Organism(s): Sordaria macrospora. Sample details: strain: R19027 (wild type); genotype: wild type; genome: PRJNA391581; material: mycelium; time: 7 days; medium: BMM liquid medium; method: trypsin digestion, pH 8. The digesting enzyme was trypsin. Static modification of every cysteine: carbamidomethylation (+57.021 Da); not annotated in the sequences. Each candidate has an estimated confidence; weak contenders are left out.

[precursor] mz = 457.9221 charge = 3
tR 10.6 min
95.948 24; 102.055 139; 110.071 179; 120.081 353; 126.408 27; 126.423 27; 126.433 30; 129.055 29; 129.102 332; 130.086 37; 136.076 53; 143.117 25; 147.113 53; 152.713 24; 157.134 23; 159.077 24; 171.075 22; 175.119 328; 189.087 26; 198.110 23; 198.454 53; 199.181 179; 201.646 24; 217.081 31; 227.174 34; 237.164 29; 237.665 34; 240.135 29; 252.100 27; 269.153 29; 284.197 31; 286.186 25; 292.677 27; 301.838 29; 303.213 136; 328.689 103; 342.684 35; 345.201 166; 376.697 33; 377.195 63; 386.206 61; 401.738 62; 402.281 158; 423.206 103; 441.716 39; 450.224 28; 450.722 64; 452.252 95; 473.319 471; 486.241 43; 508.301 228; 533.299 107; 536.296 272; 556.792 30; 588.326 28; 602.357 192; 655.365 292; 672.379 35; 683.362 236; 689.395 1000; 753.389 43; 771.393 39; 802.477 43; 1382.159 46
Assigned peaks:
175.12 → y1
303.21 → y2
402.28 → y3
201.65 → y3 2+
473.32 → y4
237.16 → y4 2+
602.36 → y5
689.40 → y6
345.20 → y6 2+
423.21 → b3
536.30 → b4
683.36 → b5
450.22 → b7 2+
286.19 → y2-NH3
292.68 → y5-H2O 2+
672.38 → y6-NH3
376.70 → b6-H2O 2+
441.72 → b7-NH3 2+
508.30 → a4
655.37 → a5
452.25 → p-NH3 3+
189.09 → int(SE-CO)
217.08 → int(SE)
102.06 → immonium E
110.07 → immonium H
120.08 → immonium F
Candidates, best first:
#1 HRELFSEAVKR, near certain, 99%
Mods: none
Chemical formula: C60H98N20O17
Precursor error: +1.9 ppm
Intensity explained: 70%
Bonds covered: 8 of 10
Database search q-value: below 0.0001
Protein match: TPR domain protein (SMACR_09518, A0A8S8ZQ85)
Measured neutral mass: 1370.744 Da
Residues the ladder does not order: H1-E3